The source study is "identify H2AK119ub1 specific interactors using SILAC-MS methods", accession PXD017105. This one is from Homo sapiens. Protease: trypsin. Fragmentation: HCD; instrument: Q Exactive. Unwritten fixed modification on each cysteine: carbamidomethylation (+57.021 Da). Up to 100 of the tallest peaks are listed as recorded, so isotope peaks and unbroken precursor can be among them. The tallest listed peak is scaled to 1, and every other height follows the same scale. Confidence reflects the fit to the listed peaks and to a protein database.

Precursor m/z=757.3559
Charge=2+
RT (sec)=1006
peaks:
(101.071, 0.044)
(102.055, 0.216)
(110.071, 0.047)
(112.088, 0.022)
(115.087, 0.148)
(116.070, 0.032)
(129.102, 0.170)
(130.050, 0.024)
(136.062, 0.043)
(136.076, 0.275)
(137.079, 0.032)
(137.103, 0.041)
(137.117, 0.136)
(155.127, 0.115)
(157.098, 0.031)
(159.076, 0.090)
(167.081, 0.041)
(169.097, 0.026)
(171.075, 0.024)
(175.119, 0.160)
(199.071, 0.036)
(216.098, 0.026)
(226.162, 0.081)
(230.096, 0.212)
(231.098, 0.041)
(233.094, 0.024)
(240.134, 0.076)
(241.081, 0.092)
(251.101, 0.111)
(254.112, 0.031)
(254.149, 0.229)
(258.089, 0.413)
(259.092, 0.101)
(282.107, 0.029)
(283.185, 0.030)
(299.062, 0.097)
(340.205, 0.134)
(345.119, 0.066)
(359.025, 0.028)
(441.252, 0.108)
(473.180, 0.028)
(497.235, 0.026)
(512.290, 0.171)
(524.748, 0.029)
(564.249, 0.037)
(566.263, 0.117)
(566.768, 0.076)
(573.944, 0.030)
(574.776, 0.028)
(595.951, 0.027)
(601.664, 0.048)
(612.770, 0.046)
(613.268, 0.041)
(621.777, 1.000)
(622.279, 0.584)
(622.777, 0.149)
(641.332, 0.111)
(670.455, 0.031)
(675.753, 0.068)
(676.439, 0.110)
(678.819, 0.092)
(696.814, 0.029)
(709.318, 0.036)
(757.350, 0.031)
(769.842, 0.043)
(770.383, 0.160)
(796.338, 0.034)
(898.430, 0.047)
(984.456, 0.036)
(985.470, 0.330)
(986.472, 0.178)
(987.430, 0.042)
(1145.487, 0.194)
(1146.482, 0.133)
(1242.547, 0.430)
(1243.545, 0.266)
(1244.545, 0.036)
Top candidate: ASLPCSQEEATGGAK[+8.0142] - secure, 99%
Modifications: a heavy SILAC label on K15
Elemental formula: C54[13C]6H100N16[15N]2O25S
Matched intensity: 71%
Bonds covered: 13 of 14
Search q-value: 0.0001
From protein: Serine/threonine-protein kinase haspin (HASPIN, Q8TF76)
Organism: Homo sapiens
Measured neutral mass: 1512.697 Da
Residues the ladder does not order: A1-S2
Identified fragments: 101.071 [Q immonium], 102.055 [E immonium], 137.117 [y(1)-H2O+], 155.127 [y(1)+], 159.076 [b(2)+], 216.098 [int(SQ)], 226.162 [y(2)+], 230.096 [int(PC-CO)], 231.098 [int(EE-CO)], 241.081 [int(EE-H2O)], 254.149 [b(3)-H2O+], 258.089 [int(PC)], 259.092 [int(EE)], 283.185 [y(3)+], 340.205 [y(4)+], 345.119 [int(PCS)], 441.252 [y(5)+], 473.180 [int(PCSQ)], 512.290 [y(6)+], 564.249 [y(11)-H2O++], 612.770 [y(12)-H2O++], 613.268 [y(12)-H2O++ isotope], 621.777 [y(12)++], 622.279 [y(12)++ isotope], 622.777 [y(12)++ 2nd isotope], 641.332 [y(7)+], 757.350 [prec++], 770.383 [y(8)+], 898.430 [y(9)+], 985.470 [y(10)+], 986.472 [y(10)+ isotope], 1145.487 [y(11)+], 1146.482 [y(11)+ isotope], 1242.547 [y(12)+], 1243.545 [y(12)+ isotope], 1244.545 [y(12)+ 2nd isotope]